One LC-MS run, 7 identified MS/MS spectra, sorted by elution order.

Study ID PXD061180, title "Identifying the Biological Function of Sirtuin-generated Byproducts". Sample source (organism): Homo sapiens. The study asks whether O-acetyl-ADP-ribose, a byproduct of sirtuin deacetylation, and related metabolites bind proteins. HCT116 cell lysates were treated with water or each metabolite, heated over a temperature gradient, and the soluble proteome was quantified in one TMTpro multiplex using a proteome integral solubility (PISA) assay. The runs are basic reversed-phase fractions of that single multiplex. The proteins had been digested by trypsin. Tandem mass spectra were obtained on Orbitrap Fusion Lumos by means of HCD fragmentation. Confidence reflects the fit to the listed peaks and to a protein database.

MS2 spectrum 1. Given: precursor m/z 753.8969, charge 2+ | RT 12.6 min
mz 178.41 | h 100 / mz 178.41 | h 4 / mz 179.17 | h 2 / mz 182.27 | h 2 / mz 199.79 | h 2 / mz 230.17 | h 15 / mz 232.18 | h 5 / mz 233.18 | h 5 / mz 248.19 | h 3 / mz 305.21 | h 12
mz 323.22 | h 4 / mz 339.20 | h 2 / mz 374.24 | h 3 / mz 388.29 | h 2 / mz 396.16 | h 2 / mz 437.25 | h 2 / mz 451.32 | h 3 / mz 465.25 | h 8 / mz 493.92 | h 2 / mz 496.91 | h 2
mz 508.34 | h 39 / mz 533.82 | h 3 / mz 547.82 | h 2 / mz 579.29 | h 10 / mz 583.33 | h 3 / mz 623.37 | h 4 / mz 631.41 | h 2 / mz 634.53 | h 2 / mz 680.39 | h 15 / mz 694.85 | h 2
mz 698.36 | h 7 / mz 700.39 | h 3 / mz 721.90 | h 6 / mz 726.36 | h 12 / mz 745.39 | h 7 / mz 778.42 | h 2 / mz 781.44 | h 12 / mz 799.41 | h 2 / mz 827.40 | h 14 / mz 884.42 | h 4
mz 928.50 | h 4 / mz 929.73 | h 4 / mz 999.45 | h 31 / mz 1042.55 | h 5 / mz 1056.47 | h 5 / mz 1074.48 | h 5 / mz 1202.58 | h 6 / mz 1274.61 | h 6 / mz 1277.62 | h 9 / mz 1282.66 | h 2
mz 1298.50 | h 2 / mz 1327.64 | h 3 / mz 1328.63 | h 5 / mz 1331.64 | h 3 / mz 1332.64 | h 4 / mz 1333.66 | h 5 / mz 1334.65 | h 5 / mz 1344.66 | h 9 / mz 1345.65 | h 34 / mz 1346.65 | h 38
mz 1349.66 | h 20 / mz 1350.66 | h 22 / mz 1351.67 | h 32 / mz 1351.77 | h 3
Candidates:
* (tmtpro)-C(cam)NFTGDGK(tmtpro) | almost certain
Marked peaks: 451.32 is y1, 508.34 is y2, 623.37 is y3, 680.39 is y4, 781.44 is y5, 928.50 is y6, 1042.55 is y7, 465.25 is b1, 579.29 is b2, 726.36 is b3, 827.40 is b4, 884.42 is b5, 999.45 is b6, 1056.47 is b7, 437.25 is a1, 698.36 is a3, 799.41 is a4, 745.39 is parent-NH3++, 305.21 is cleaved tag

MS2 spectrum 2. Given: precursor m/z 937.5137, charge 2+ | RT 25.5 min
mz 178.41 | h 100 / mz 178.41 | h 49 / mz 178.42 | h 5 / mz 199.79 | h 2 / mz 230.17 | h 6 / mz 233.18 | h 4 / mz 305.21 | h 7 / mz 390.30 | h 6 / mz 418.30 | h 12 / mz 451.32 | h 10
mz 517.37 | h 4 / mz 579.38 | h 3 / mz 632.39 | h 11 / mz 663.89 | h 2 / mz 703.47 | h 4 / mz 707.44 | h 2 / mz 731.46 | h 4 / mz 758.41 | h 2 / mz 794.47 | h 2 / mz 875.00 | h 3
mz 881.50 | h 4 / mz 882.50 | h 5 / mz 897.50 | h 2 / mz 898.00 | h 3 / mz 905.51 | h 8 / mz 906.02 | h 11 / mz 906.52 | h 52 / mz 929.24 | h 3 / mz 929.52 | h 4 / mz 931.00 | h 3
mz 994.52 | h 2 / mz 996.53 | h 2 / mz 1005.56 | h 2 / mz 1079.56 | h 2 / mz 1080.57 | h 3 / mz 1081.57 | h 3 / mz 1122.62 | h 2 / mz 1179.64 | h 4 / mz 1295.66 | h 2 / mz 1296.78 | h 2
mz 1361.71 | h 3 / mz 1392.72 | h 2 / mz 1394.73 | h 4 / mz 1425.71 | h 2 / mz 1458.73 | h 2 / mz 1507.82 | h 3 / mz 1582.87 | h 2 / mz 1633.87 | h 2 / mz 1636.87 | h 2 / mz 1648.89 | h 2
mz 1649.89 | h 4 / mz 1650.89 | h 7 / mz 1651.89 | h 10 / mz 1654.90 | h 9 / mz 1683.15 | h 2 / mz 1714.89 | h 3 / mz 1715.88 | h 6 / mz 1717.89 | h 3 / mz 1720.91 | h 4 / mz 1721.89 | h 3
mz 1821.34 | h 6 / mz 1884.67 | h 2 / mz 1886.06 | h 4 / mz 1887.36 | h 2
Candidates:
* (tmtpro)-IVDVM(ox)DSSQQK(tmtpro) | highly likely
Marked peaks: 451.32 is y1, 579.38 is y2, 707.44 is y3, 794.47 is y4, 881.50 is y5, 996.53 is y6, 418.30 is b1, 517.37 is b2, 632.39 is b3, 731.46 is b4, 1080.57 is b7, 1392.72 is y10-CH4SO, 390.30 is a1, 703.47 is a4, 905.51 is parent-CH4SO++, 305.21 is cleaved tag, 906.02 is parent-CH4SO++ isotope, 1081.57 is b7 isotope

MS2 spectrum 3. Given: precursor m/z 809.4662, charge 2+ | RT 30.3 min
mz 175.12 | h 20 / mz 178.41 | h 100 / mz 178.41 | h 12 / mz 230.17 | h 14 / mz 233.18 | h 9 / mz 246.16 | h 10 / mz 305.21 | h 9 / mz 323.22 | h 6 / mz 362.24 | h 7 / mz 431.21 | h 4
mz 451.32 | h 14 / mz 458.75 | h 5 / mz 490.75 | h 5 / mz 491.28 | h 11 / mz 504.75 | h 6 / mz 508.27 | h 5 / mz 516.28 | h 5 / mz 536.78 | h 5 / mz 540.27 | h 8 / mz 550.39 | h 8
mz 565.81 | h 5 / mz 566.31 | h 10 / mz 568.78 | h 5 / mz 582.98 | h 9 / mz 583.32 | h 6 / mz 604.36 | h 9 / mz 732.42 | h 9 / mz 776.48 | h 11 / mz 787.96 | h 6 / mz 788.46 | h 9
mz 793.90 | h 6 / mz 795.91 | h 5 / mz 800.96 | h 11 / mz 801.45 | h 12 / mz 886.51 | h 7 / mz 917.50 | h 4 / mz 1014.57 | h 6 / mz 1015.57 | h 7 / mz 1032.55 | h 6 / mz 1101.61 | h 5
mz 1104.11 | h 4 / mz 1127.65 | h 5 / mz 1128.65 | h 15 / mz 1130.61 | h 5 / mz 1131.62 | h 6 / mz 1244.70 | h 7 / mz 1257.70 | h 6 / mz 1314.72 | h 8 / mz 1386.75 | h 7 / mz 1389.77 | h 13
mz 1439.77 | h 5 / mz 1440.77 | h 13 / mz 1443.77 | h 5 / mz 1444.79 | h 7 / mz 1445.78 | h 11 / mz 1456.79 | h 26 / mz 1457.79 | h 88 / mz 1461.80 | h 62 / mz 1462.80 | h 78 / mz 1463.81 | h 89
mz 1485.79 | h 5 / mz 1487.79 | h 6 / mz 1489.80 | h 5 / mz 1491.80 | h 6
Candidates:
* (tmtpro)-GELQGQNVLTVR | highly likely
Marked peaks: 175.12 is y1, 886.51 is y8, 1014.57 is y9, 1127.65 is y10, 362.24 is b1, 491.28 is b2, 604.36 is b3, 732.42 is b4, 917.50 is b6, 1130.61 is b8, 305.21 is cleaved tag, 1131.62 is b8 isotope

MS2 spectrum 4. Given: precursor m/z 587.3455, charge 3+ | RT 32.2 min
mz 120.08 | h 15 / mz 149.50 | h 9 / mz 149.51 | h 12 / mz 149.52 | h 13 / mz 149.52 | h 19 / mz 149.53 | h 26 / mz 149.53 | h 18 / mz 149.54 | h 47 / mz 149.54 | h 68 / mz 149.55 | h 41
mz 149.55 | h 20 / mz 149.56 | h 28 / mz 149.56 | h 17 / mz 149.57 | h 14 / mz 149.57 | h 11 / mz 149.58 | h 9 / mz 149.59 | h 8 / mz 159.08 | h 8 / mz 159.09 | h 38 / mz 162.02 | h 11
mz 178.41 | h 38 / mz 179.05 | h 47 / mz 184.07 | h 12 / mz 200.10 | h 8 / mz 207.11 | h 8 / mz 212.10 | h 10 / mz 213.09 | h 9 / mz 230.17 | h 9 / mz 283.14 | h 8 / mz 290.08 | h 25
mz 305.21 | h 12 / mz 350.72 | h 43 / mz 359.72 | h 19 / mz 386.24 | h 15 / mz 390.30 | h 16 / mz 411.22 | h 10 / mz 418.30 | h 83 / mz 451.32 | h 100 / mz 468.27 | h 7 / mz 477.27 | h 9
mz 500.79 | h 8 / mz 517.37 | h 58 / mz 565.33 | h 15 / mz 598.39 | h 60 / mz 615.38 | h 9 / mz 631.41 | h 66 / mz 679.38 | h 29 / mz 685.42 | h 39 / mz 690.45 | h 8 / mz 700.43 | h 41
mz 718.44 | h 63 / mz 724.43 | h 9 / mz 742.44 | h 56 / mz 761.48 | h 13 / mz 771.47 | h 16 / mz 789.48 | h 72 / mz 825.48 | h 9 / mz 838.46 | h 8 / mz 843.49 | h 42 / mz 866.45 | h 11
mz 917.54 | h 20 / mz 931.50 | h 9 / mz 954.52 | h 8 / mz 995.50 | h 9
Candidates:
* (tmtpro)-IVNSAQTGSFK(tmtpro) | almost certain
Marked peaks: 451.32 is y1, 598.39 is y2, 685.42 is y3, 742.44 is y4, 843.49 is y5, 418.30 is b1, 517.37 is b2, 631.41 is b3, 718.44 is b4, 789.48 is b5, 917.54 is b6, 724.43 is y4-H2O, 825.48 is y5-H2O, 954.52 is y6-NH3, 477.27 is y6-H2O++, 700.43 is b4-H2O, 771.47 is b5-H2O, 390.30 is a1, 690.45 is a4, 761.48 is a5, 159.08 is int(SA), 200.10 is int(AQ), 120.08 is immonium F, 305.21 is cleaved tag

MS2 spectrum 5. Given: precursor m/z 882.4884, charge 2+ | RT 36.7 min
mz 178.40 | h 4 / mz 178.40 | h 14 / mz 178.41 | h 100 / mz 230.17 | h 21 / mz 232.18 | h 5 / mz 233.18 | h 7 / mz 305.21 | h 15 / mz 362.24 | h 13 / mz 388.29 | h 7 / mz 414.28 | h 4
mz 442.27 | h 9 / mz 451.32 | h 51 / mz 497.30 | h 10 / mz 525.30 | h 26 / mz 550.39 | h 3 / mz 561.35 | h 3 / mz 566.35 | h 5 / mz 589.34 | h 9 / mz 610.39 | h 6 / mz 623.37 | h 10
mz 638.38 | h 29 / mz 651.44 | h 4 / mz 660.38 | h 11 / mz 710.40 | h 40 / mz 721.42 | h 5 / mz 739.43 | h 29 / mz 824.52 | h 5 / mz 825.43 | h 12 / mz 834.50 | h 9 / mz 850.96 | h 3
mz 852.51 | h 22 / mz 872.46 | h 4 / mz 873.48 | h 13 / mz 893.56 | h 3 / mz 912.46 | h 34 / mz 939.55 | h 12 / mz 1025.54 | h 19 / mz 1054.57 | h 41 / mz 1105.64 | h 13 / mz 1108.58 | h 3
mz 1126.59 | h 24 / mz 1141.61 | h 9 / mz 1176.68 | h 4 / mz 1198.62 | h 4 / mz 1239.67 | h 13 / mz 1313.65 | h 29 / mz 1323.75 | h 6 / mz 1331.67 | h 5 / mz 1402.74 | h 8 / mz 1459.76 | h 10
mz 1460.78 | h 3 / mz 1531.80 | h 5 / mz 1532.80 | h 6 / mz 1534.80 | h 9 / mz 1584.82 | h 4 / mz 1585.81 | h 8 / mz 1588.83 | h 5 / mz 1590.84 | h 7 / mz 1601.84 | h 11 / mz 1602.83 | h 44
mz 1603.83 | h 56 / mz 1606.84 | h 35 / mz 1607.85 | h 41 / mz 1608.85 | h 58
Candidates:
* (tmtpro)-GYLTLSDSGDK(tmtpro) | almost certain
Marked peaks: 451.32 is y1, 566.35 is y2, 623.37 is y3, 710.40 is y4, 825.43 is y5, 912.46 is y6, 1025.54 is y7, 1126.59 is y8, 1239.67 is y9, 1402.74 is y10, 362.24 is b1, 525.30 is b2, 638.38 is b3, 739.43 is b4, 852.51 is b5, 939.55 is b6, 1054.57 is b7, 1141.61 is b8, 1198.62 is b9, 1313.65 is b10, 1108.58 is y8-H2O, 721.42 is b4-H2O, 834.50 is b5-H2O, 497.30 is a2, 610.39 is a3, 824.52 is a5, 873.48 is parent-H2O++, 305.21 is cleaved tag

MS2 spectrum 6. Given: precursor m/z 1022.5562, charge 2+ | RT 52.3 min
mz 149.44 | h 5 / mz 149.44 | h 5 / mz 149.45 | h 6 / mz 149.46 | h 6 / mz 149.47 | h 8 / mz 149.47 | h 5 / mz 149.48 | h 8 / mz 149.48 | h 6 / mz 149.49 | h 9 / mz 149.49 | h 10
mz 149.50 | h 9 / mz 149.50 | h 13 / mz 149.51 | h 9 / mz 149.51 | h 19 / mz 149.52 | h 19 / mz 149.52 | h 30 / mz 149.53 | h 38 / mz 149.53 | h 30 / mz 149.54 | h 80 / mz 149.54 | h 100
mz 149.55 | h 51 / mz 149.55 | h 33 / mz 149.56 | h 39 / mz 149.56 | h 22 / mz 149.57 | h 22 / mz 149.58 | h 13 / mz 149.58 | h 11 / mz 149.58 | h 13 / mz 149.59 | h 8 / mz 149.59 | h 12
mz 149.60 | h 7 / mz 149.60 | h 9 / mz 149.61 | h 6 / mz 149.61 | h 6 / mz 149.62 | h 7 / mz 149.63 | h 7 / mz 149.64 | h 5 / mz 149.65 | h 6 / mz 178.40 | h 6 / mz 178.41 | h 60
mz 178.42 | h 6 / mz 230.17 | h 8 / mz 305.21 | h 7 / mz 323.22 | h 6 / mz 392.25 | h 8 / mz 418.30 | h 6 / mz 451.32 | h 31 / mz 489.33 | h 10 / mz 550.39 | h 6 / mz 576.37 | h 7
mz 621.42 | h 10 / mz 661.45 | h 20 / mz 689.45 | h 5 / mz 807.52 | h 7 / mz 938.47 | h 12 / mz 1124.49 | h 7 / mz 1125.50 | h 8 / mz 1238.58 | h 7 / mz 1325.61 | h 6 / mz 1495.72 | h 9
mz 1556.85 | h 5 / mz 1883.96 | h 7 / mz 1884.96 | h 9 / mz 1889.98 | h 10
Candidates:
* (tmtpro)-SWC(cam)QEELSVAVK(tmtpro) | highly likely
Marked peaks: 451.32 is y1, 550.39 is y2, 621.42 is y3, 807.52 is y5, 392.25 is b1, 1124.49 is b6, 305.21 is cleaved tag, 1125.50 is b6 isotope

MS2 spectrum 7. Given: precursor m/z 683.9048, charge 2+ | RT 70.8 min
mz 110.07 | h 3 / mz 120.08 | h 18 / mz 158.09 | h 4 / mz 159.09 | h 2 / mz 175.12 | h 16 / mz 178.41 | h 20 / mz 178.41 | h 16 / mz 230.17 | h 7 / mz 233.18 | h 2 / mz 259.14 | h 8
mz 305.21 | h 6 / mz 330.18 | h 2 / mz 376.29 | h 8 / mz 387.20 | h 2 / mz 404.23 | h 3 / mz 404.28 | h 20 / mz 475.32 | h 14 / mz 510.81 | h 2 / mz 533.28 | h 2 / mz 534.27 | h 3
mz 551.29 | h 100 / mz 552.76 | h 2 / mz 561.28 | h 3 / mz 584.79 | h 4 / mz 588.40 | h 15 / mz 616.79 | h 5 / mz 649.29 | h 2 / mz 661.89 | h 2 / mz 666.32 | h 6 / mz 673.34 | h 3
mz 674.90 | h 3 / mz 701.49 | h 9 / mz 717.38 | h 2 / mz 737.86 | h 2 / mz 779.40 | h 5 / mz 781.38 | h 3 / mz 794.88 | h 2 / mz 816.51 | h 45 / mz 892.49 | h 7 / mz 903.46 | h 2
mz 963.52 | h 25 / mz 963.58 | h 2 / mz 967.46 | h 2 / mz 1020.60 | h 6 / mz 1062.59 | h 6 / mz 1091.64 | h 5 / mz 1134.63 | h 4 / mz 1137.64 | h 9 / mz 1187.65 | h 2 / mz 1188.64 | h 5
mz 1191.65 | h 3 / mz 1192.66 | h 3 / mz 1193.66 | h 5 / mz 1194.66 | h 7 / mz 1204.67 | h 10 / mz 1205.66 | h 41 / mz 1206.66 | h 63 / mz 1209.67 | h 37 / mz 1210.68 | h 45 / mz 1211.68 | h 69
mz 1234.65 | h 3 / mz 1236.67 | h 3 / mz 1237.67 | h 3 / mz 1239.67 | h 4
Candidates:
* (tmtpro)-VALLDFGATR | almost certain
Marked peaks: 175.12 is y1, 404.23 is y4, 551.29 is y5, 666.32 is y6, 779.40 is y7, 892.49 is y8, 963.52 is y9, 404.28 is b1, 475.32 is b2, 588.40 is b3, 701.49 is b4, 816.51 is b5, 963.58 is b6, 1020.60 is b7, 1091.64 is b8, 158.09 is y1-NH3, 259.14 is y2-NH3, 330.18 is y3-NH3, 387.20 is y4-NH3, 533.28 is y5-H2O, 534.27 is y5-NH3, 649.29 is y6-NH3, 376.29 is a1, 674.90 is parent-H2O++, 120.08 is immonium F, 305.21 is cleaved tag